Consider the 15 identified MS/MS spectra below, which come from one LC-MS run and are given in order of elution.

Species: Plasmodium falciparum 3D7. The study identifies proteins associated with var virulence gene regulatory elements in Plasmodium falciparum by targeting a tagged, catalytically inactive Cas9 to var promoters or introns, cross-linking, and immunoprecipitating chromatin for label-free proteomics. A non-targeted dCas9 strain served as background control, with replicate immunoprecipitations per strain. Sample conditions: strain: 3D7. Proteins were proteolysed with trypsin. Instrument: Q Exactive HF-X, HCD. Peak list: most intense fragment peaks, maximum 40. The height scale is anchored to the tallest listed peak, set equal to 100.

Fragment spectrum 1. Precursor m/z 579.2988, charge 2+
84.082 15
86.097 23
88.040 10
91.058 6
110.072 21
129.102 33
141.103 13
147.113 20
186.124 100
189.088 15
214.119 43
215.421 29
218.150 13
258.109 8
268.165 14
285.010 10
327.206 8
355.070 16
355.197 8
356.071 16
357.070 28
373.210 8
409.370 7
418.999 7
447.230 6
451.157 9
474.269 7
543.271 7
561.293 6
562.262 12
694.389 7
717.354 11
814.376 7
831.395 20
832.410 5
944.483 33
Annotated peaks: 147.113 -> y1 +K, 474.269 -> y4 +NNV, 717.354 -> y6 +NE, 831.395 -> y7 +N, 944.483 -> y8 +I, 214.119 -> b2 +NV, 327.206 -> b3 +I, 129.102 -> y1-H2O, 814.376 -> y7-NH3, 186.124 -> a2, 84.082 -> K-NH3 immonium, 86.097 -> L/I immonium
Rank 1: NVINNENNVK - 0.90
Calculated monoisotopic mass: 1156.5836 Da
Mass error: -0.5 ppm
Taxon: Plasmodium falciparum

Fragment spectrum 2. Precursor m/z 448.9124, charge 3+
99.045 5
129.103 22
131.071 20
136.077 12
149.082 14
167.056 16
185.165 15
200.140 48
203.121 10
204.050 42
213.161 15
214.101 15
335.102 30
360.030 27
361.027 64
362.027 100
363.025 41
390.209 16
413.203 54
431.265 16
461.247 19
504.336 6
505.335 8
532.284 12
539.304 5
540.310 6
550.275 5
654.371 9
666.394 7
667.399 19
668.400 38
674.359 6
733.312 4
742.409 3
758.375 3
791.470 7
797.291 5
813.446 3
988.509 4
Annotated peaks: 390.209 -> y4, 461.247 -> y5 +A, 532.284 -> y6 +A, 674.359 -> y8 +AA, 742.409 -> b7, 813.446 -> b8 +A
Rank 1: TKEQIAAAAAASGR - 0.90
Calculated monoisotopic mass: 1343.7157 Da
Mass error: -0.3 ppm
Taxon: Plasmodium falciparum

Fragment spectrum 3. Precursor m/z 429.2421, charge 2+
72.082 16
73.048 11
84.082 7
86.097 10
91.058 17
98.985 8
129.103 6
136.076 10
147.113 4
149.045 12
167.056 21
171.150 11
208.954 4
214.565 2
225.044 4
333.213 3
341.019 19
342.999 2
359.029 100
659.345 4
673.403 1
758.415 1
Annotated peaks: 147.113 -> y1 +K, 333.213 -> y3 +SV, 659.345 -> y5 +YY, 758.415 -> y6 +V, 129.103 -> y1-H2O, 171.150 -> a2, 72.082 -> V immonium, 84.082 -> K-NH3 immonium, 136.076 -> Y immonium
Rank 1: VVYYSVK - 0.98
Calculated monoisotopic mass: 856.4695 Da
Mass error: +0.2 ppm
Taxon: Plasmodium falciparum

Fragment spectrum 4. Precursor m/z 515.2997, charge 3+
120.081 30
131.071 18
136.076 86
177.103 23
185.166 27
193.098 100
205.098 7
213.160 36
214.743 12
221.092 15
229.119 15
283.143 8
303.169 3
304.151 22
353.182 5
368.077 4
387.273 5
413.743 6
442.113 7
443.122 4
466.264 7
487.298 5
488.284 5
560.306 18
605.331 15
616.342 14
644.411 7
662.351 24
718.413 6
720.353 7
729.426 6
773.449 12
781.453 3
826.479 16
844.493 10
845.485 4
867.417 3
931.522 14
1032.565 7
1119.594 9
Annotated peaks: 487.298 -> y4, 616.342 -> y5 +E, 729.426 -> y6 +I, 826.479 -> y7 +P, 413.743 -> y7 2+, 605.331 -> b5, 303.169 -> b5 2+, 718.413 -> b6 +I, 120.081 -> F immonium
Rank 1: KDITFIPIESRPK - 0.90
Calculated monoisotopic mass: 1542.8770 Da
Mass error: +0.2 ppm
Taxon: Plasmodium falciparum

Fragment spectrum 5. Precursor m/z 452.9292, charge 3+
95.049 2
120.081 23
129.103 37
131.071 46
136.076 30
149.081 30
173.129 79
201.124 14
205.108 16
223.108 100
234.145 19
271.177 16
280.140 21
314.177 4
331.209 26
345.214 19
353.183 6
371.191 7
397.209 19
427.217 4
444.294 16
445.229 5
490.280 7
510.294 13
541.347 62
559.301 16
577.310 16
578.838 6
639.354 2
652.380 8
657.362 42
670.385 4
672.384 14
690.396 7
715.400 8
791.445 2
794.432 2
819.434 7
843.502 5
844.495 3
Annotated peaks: 345.214 -> y3 +PTK, 715.400 -> y6 +ELQ, 843.502 -> y7 +K, 578.838 -> y10 2+ +EAL, 201.124 -> b2 +SL, 129.103 -> y1-H2O, 173.129 -> a2
Rank 1: SLEALKELQPTK - 0.90
Calculated monoisotopic mass: 1355.7660 Da
Mass error: -0.2 ppm
Taxon: Plasmodium falciparum

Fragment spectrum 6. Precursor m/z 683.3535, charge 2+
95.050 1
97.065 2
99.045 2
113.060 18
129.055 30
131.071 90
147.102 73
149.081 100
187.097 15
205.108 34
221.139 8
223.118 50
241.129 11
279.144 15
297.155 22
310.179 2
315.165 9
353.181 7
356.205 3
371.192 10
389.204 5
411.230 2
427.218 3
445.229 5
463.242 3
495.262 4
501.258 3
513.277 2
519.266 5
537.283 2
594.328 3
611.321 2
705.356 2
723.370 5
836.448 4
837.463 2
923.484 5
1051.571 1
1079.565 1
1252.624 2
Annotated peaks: 495.262 -> y4, 594.328 -> y5 +V, 723.370 -> y6 +E, 836.448 -> y7 +I, 923.484 -> y8 +S, 1252.624 -> y11 +SNQ, 315.165 -> b3 +ISN, 705.356 -> y6-H2O, 353.181 -> y6-H2O 2+, 297.155 -> b3-H2O
Rank 1: ISNQSIEVNFSK - 0.90
Calculated monoisotopic mass: 1364.6936 Da
Mass error: -0.8 ppm
Taxon: Plasmodium falciparum

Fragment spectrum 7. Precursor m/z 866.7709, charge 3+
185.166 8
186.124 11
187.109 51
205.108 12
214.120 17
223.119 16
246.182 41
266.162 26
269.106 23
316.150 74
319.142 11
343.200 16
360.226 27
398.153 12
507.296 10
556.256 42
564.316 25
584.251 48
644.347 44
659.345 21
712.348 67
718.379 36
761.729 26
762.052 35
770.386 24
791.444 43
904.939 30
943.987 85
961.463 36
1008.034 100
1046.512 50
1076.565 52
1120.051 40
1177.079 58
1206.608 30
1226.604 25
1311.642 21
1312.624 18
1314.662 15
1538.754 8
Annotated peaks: 246.182 -> y2 +VK, 360.226 -> y3 +N, 507.296 -> y4 +F, 564.316 -> y5 +G, 791.444 -> y7 +NI, 644.347 -> y12 2+, 943.987 -> y17 2+, 1008.034 -> y18 2+ +K, 1076.565 -> y19 2+ +H, 761.729 -> y20 3+ +M, 1206.608 -> y21 2+ +E, 187.109 -> b2 +SV, 316.150 -> b3 +E, 584.251 -> b5 +MH, 712.348 -> b6 +K, 961.463 -> b17 2+, 1046.512 -> b19 2+ +IG, 1120.051 -> b20 2+ +F, 1177.079 -> b21 2+ +N, 1226.604 -> b22 2+ +V, 343.200 -> y3-NH3, 556.256 -> a5, 186.124 -> int NV-CO, 214.120 -> int NV, 266.162 -> int HK, 269.106 -> int MH, 319.142 -> int GFN, 398.153 -> int EMH
Rank 1: SVEMHKEVLEEARPGDNIGFNVK - 0.99
Calculated monoisotopic mass: 2597.2908 Da
Mass error: +0.0 ppm
Taxon: Plasmodium falciparum

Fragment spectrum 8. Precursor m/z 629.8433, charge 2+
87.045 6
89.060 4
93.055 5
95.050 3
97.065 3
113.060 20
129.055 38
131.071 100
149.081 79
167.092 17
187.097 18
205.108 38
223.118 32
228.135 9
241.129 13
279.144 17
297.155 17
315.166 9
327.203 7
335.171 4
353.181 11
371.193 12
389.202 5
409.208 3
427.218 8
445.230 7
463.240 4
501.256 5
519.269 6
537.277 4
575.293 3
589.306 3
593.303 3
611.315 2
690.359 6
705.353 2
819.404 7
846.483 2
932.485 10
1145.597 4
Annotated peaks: 589.306 -> y5, 690.359 -> y6 +T, 819.404 -> y7 +E, 932.485 -> y8 +I, 1145.597 -> y11 +GGV, 228.135 -> b3 +IGG, 327.203 -> b4 +V
Rank 1: IGGVIETGPYPR - 0.90
Calculated monoisotopic mass: 1257.6717 Da
Mass error: +0.2 ppm
Taxon: Plasmodium falciparum

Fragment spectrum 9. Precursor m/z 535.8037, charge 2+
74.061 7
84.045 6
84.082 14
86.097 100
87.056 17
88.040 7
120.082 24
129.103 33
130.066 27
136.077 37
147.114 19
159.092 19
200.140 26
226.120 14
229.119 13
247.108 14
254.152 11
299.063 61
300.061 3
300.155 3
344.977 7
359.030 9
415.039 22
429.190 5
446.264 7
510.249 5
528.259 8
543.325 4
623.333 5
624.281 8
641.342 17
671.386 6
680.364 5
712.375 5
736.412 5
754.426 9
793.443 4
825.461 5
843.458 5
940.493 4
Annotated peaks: 429.190 -> b4, 528.259 -> b5 +V, 641.342 -> b6 +L, 754.426 -> b7 +I, 825.461 -> b8 +A, 229.119 -> y2-NH3, 300.155 -> y3-NH3, 510.249 -> b5-H2O, 623.333 -> b6-H2O, 736.412 -> b7-H2O, 86.097 -> L/I immonium, 87.056 -> N immonium, 120.082 -> F immonium
Rank 1: FGHSVLIANI - 0.99
Calculated monoisotopic mass: 1069.5920 Da
Mass error: +0.8 ppm
Taxon: Plasmodium falciparum

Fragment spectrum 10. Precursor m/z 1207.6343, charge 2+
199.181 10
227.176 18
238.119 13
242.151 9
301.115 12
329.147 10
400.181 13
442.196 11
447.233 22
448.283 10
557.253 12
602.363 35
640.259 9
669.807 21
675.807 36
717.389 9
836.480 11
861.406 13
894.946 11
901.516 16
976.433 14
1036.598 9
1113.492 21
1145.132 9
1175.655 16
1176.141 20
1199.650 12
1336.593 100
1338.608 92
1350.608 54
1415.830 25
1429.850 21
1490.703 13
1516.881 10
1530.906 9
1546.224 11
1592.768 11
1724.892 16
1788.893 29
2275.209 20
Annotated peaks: 602.363 -> y5, 717.389 -> y6 +D, 901.516 -> y8 +AI, 1592.768 -> y14, 1788.893 -> y16 +PV, 894.946 -> y16 2+, 227.176 -> b2 +IL, 1724.892 -> y16-CH4SO, 199.181 -> a2
Rank 1: ILLQGTPVAQM[+15.9949]TEDAIDGERLK - 0.90
Calculated monoisotopic mass: 2413.2523 Da
Mass error: +0.7 ppm
Taxon: Bos taurus

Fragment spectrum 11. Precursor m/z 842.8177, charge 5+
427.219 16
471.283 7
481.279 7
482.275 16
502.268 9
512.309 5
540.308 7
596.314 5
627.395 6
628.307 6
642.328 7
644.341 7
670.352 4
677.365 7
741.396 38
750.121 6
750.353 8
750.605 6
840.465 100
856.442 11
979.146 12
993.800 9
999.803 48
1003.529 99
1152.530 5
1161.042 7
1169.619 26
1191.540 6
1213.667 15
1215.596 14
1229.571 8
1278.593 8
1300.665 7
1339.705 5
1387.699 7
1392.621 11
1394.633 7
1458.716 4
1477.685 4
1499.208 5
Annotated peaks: 482.275 -> y4, 596.314 -> y5 +N, 856.442 -> y7 +LM[+15.9949], 1191.540 -> y10 +YGD, 1278.593 -> y11 +S, 1392.621 -> y12 +N, 1161.042 -> y21 2+, 1229.571 -> y22 2+ +H, 1499.208 -> y27 2+, 999.803 -> y27 3+, 628.307 -> b6, 741.396 -> b7 +I, 840.465 -> b8 +V, 1003.529 -> b9 +Y, 1213.667 -> b11 +PL, 1152.530 -> y21-NH3 2+, 427.219 -> int PLTD, 481.279 -> int PNGIV, 540.308 -> int PLTDI, 642.328 -> int PYPNGI, 644.341 -> int PNGIVY, 677.365 -> int PLTDIH
Rank 1: VPYPNGIVYPLPLTDIHNSLAADNDKNSYGDLM[+15.9949]NPHTK - 0.90
Calculated monoisotopic mass: 4209.0477 Da
Mass error: +1.0 ppm
Taxon: Plasmodium falciparum

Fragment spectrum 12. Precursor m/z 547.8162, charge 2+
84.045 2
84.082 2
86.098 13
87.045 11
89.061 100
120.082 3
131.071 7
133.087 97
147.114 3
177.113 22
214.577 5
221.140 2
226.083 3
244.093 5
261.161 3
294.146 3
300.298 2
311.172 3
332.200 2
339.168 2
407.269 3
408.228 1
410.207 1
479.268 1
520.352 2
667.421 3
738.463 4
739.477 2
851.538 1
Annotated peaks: 147.114 -> y1 +K, 407.269 -> y3 +FL, 520.352 -> y4 +I, 667.421 -> y5 +F, 738.463 -> y6 +A, 851.538 -> y7 +I, 244.093 -> b2 +EN, 226.083 -> b2-H2O, 339.168 -> b3-H2O, 410.207 -> b4-H2O, 84.045 -> E-H2O immonium, 84.082 -> K-NH3 immonium, 86.098 -> L/I immonium, 120.082 -> F immonium
Rank 1: ENIAFIFLK - 0.90
Calculated monoisotopic mass: 1093.6172 Da
Mass error: +0.6 ppm
Taxon: Plasmodium falciparum

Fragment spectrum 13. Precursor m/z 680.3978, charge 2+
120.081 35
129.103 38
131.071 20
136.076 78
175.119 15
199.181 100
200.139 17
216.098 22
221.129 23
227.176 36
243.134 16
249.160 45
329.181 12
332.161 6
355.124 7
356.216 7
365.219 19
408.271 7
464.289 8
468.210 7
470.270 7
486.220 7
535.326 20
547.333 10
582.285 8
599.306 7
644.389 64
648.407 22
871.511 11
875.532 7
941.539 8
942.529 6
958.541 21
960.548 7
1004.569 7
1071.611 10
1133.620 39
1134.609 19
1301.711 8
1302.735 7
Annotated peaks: 365.219 -> y3 +FAK, 464.289 -> y4 +V, 535.326 -> y5 +A, 648.407 -> y6 +I, 875.532 -> y8 +NI, 1004.569 -> y9 +E, 1133.620 -> y10 +E, 227.176 -> b2 +II, 356.216 -> b3 +E, 599.306 -> b5 +EN, 129.103 -> y1-H2O, 200.139 -> y2-H2O, 582.285 -> b5-NH3, 199.181 -> a2, 486.220 -> int IEEN, 120.081 -> F immonium
Rank 1: IIEENIIAVFAK - 0.99
Calculated monoisotopic mass: 1358.7810 Da
Mass error: +0.1 ppm
Taxon: Plasmodium falciparum
Probable co-eluting peptide: IYTNIMTEISNLPPFKR/3 at m/z 679.70, with 175.119 -> y1, 547.333 -> y4, 644.389 -> y5, 871.511 -> y7, 958.541 -> y8

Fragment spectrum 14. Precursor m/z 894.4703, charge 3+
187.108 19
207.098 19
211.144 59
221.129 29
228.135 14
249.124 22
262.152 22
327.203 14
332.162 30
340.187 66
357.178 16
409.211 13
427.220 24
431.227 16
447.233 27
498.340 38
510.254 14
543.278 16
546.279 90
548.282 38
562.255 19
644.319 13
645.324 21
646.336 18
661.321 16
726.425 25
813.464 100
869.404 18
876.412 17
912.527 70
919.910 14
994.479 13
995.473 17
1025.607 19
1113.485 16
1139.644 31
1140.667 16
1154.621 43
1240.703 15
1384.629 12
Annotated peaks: 498.340 -> y4, 726.425 -> y6 +NN, 813.464 -> y7 +S, 912.527 -> y8 +V, 1025.607 -> y9 +L, 1139.644 -> y10 +N, 1240.703 -> y11 +T, 187.108 -> b2 +SV, 543.278 -> b5 +LNE, 327.203 -> int VLN, 357.178 -> int LNE
Rank 1: SVLNELSNNPEMLTNLVSNNPILR - 0.90
Calculated monoisotopic mass: 2680.3854 Da
Mass error: +1.4 ppm
Taxon: Plasmodium falciparum

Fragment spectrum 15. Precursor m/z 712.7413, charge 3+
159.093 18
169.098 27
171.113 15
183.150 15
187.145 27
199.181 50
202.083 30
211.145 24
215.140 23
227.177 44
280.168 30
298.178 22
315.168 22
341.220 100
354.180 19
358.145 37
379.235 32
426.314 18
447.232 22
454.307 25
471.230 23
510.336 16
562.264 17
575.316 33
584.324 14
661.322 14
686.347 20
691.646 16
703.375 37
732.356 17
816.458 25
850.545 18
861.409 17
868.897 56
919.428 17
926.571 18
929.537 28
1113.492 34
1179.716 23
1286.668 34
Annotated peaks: 575.316 -> y5, 703.375 -> y6 +Q, 816.458 -> y7 +L, 929.537 -> y8 +L, 1286.668 -> y11 +PME, 227.177 -> b2 +II, 341.220 -> b3 +N, 454.307 -> b4 +I, 850.545 -> b8, 686.347 -> y6-NH3, 199.181 -> a2, 280.168 -> int PLS-H2O, 298.178 -> int PLS, 315.168 -> int QSV, 358.145 -> int PME, 471.230 -> int PMEL
Rank 1: IINIPLSVPMELLQSVQNK - 0.90
Calculated monoisotopic mass: 2135.2024 Da
Mass error: -0.2 ppm
Taxon: Plasmodium falciparum